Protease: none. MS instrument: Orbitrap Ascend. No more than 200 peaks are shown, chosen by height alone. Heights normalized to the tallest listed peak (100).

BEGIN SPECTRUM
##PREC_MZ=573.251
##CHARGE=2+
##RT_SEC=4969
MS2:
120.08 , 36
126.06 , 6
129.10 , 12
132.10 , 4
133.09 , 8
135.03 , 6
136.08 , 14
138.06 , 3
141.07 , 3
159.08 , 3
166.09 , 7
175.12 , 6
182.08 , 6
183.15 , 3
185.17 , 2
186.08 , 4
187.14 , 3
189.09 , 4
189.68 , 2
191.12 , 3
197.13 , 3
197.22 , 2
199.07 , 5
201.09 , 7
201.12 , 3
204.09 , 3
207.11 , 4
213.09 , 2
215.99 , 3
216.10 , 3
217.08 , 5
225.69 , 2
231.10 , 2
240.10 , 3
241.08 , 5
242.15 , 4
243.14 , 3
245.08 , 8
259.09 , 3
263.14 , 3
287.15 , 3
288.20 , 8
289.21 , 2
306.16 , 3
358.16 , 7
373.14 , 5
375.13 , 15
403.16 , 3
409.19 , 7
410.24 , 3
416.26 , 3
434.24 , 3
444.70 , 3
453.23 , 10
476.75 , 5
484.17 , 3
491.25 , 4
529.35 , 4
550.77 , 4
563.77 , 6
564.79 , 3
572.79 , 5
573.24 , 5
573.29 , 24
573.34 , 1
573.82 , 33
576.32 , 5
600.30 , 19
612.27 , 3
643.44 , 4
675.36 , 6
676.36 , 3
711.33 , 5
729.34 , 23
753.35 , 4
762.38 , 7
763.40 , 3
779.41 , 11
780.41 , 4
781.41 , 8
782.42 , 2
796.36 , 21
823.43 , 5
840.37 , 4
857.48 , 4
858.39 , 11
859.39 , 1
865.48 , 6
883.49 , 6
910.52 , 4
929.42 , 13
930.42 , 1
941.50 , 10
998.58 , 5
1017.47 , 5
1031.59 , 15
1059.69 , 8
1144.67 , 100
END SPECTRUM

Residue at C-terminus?
Residue: arginine (R).

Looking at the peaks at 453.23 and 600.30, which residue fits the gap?
Measured gap 147.07 versus residue mass 147.07: a match to phenylalanine (F).

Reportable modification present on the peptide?
None.

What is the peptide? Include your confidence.
ESAEEFFMR (secure, 99%)

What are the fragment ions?
imm(F) = 120.08, y1 = 175.12, a2 = 189.09, b2-H2O = 199.07, b2 = 217.08, y2 = 306.16, y3 = 453.23, y4 = 600.30, y5-H2O = 711.33, y5 = 729.34, y6-H2O = 840.37, y6 = 858.39, y6 M+1 = 859.39, y7 = 929.42, y7 M+1 = 930.42

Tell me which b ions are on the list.
b2.

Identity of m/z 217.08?
Peak m/z 217.08 -> b2: the first 2 residues (ES), charge 1+.

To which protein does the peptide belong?
Globoside alpha-1,3-N-acetylgalactosaminyltransferase 1 (GBGT1, Q8N5D6), residues 130 to 138.

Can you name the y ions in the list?
y1, y2, y3, y4, y5, y6 and y7.